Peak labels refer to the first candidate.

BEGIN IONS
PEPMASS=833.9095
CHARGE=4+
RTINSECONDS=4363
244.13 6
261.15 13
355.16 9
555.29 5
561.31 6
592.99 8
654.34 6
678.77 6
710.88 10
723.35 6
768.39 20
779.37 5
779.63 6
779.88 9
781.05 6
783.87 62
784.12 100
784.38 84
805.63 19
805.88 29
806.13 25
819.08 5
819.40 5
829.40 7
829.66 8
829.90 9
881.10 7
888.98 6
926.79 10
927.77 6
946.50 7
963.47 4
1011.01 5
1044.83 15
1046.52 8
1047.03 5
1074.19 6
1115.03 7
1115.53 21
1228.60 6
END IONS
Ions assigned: {"244.13": "y2-NH3", "261.15": "y2", "355.16": "PEQ internal", "555.29": "y16(3+)", "561.31": "y11(2+)", "592.99": "y17(3+)", "654.34": "y13(2+)", "710.88": "y14(2+)", "768.39": "y15(2+)", "819.08": "y23(3+)", "829.40": "prec-H2O(4+)", "829.66": "prec-NH3(4+)", "829.90": "prec-NH3(4+) iso1", "881.10": "y24(3+)", "888.98": "y17(2+)", "926.79": "y25(3+)", "946.50": "y18(2+)", "1011.01": "y19(2+)", "1044.83": "y28(3+)", "1046.52": "y20(2+)"}
Suggested sequence: ISPEQHWDFTAEDLKDLGEIGRGAYGSVNK (prob. 0.90)
Mods: none
Formula: C147H222N40O49
Monoisotopic mass: 3331.6109 Da
Protein's organism: Homo sapiens
Residues the ladder does not order: I1-S2, P3-Q5, D8-T10, G18-E19, I20-V28, N29-K30

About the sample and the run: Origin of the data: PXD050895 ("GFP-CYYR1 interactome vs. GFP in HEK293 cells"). In terms of species, the sample is from Homo sapiens. Sample details: strain: HEK293; material: cell lysate; extract: GFP-Trap affinity pull-down. The peptides come from proteins digested with trypsin. Acquisition details: instrument Q Exactive HF-X, fragmentation HCD.